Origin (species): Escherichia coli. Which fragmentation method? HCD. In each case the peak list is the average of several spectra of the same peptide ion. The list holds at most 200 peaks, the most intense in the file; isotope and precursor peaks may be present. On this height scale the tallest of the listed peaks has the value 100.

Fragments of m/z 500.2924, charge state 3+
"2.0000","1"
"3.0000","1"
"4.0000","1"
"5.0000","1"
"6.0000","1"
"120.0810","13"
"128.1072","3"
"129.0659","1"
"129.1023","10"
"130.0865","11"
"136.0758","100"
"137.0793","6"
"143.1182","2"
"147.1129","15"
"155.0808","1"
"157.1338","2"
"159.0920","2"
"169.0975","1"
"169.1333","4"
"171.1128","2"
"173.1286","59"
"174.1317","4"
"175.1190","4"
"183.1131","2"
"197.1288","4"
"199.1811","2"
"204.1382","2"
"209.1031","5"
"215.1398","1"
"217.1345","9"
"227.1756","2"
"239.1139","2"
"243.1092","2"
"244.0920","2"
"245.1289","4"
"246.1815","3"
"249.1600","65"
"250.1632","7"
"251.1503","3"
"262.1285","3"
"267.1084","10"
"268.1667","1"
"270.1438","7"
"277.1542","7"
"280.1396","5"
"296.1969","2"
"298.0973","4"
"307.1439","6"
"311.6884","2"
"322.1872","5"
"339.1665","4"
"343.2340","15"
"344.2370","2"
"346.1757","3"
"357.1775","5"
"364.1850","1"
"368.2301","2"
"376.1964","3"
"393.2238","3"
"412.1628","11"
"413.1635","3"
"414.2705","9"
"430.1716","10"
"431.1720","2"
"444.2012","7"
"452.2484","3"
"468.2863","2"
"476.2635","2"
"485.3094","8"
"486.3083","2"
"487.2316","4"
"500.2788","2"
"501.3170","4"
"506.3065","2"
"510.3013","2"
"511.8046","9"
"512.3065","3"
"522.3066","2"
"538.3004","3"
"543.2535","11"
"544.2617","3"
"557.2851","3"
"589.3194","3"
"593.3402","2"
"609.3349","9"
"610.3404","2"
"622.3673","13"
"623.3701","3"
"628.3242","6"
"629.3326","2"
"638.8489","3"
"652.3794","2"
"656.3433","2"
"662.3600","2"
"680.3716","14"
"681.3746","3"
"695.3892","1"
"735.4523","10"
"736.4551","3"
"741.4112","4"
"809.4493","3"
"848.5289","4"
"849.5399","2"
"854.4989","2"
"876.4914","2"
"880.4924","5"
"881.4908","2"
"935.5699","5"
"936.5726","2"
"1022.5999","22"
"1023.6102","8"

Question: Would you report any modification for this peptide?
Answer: No reportable modification.

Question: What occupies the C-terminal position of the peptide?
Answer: Lysine, K.

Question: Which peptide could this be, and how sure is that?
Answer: YISISSLLHAAPVK
Conf.: confident

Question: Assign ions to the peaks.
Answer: 129.1023 is y1-18, 130.0865 is y1-17, 136.0758 is immonium Y, 137.0793 is immonium Y isotope, 147.1129 is y1, 169.0975 is internal-AP, 169.1333 is internal-PV-28, 197.1288 is internal-PV, 199.1811 is internal-LL-28, 209.1031 is internal-HA, 227.1756 is internal-LL, 246.1815 is y2, 249.1600 is a2, 250.1632 is a2 isotope, 251.1503 is internal-LH, 268.1667 is internal-APV, 277.1542 is b2, 280.1396 is internal-HAA, 311.6884 is y6^2+, 322.1872 is internal-LHA, 343.2340 is y3, 344.2370 is y3 isotope, 346.1757 is b3-18, 364.1850 is b3, 368.2301 is y7^2+, 393.2238 is internal-LHAA, 414.2705 is y4, 468.2863 is y9^2+, 485.3094 is y5, 486.3083 is y5 isotope, 511.8046 is y10^2+, 512.3065 is y10^2+ isotope, 622.3673 is y6, 623.3701 is y6 isotope, 735.4523 is y7, 736.4551 is y7 isotope, 848.5289 is y8, 849.5399 is y8 isotope, 935.5699 is y9, 936.5726 is y9 isotope, 1022.5999 is y10, 1023.6102 is y10 isotope

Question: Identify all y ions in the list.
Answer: y1, y2, y3, y4, y5, y6, y7, y8, y9 and y10.